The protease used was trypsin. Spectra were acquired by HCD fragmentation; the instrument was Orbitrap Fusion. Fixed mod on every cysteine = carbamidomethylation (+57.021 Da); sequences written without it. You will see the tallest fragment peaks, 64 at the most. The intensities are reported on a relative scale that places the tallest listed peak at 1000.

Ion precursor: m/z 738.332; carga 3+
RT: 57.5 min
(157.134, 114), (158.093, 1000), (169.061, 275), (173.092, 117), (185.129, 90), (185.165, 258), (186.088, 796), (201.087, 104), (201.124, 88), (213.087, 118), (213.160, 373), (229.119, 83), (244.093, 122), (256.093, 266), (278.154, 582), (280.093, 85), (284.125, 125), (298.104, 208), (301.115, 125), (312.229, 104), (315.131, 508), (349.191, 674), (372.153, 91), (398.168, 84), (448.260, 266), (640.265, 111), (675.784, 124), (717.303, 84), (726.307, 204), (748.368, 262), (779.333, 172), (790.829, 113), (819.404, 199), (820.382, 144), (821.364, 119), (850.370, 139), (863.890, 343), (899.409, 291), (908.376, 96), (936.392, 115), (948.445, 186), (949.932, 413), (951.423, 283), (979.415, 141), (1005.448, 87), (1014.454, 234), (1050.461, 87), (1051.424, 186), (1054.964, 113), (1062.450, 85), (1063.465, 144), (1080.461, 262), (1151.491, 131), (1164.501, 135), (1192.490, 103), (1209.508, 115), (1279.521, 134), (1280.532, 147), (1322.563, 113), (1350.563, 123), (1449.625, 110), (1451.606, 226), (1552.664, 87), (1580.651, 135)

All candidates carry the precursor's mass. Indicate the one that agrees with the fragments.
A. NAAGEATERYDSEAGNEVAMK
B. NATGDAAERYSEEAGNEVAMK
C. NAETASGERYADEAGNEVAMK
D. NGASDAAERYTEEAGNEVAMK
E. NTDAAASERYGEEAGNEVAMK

C: NAETASGERYADEAGNEVAMK.

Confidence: 99%
Matched peaks:
  158.09 a2+
  169.06 b2-NH3+
  173.09 internal-TA
  186.09 b2+
  201.09 internal-AE
  201.12 internal-EV-CO
  229.12 internal-EV
  244.09 internal-NE
  278.15 y2+
  298.10 b3-NH3+
  301.12 internal-GNE
  315.13 b3+
  349.19 y3+
  372.15 internal-EAGN
  398.17 b4-H2O+
  448.26 y4+
  748.37 y7+
  819.40 y8+
  820.38 y15++
  863.89 y16++
  899.41 y17++
  948.45 y9+
  949.93 y18++
  1005.45 y19-H2O++
  1014.45 y19++
  1062.45 b10-NH3+
  1063.47 y10+